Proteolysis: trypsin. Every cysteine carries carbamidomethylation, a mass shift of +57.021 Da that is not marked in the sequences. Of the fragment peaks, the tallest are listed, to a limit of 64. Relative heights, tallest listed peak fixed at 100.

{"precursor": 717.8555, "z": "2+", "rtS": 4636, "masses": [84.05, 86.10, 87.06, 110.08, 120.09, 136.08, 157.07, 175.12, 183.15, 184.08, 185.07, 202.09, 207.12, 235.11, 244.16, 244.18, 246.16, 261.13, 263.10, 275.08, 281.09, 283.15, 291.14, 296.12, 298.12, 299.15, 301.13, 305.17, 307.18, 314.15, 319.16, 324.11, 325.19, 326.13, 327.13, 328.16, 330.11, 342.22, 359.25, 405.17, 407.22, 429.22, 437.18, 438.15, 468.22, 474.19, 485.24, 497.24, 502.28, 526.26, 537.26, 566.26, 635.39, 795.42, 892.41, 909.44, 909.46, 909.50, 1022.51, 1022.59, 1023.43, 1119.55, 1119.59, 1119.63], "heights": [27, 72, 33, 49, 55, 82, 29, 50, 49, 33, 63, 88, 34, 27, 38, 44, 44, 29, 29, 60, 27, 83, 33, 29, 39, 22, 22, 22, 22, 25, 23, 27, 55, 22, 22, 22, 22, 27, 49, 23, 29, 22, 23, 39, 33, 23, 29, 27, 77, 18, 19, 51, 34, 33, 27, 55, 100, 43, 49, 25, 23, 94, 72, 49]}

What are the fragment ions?
175.12: y1+, 184.08: b2-H2O+, 202.09: b2+, 246.16: y2+, 298.12: b3-H2O+, 325.19: internal NPL, 342.22: y3-NH3+, 359.25: y3+, 437.18: internal CYI, 438.15: internal NCY, 526.26: b5+, 635.39: y5+, 795.42: y6+, 892.41: y7-NH3+, 909.46: y7+, 1022.51: y8+, 1119.59: y9+

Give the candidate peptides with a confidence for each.
NSNPLNCYILAR - high

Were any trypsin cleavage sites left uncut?
No missed cleavages.

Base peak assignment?
The ion y7+ accounts for m/z 909.46: the last 7 residues (NCYILAR), charge 1+.

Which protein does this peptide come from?
Epoxyqueuosine reductase QueH (queH, A0A7K1NYZ3, Helicobacter pylori), residues 249 to 260.

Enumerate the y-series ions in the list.
y1, y2, y3, y5, y6, y7, y8 and y9.